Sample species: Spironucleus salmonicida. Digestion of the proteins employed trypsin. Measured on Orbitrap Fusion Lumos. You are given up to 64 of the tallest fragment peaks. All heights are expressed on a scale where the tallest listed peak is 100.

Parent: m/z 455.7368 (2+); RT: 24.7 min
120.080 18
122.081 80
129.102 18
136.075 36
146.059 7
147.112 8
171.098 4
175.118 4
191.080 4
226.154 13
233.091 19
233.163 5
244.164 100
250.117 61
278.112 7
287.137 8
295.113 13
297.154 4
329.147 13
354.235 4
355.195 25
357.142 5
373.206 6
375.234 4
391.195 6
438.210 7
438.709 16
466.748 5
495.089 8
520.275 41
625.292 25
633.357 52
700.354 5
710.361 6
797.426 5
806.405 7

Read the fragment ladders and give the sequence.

The neutral mass of the precursor (m/z 455.7368, 2+) is 909.459 Da.

y ladder (C-terminus first), start = water + proton (19.018):
y1 147.112: +128.094 = K
y2 244.164: +97.052 = P
y3 373.206: +129.042 = E
y4 520.275: +147.069 = F
y5 633.357: +113.082 = L/I
From the last y ion up to MH+: 277.11 = a gap that may be N + Y (this step gives no order)

Start at 1.007 (a proton) and follow the b series from the N-terminus:
b2 278.112: +277.105 = a gap that may be N + Y (this step gives no order)
b3 391.195: +113.083 = L/I

Result: (277.105 Da)LFEPK, incomplete where a mass is shown. L is written for L/I.

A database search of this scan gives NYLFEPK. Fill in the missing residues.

Gap 277.105 -> NY (277.106)
Total: 909.460 Da calculated, 909.459 Da from the precursor.

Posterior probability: 0.99
Peak assignments:
immonium F 120.080
y1-H2O 129.102
immonium Y 136.075
y1 147.112
y2-H2O 226.154
y2 244.164
a2 250.117
b2 278.112
y3-H2O 355.195
y3 373.206
b3 391.195
y4 520.275
y5 633.357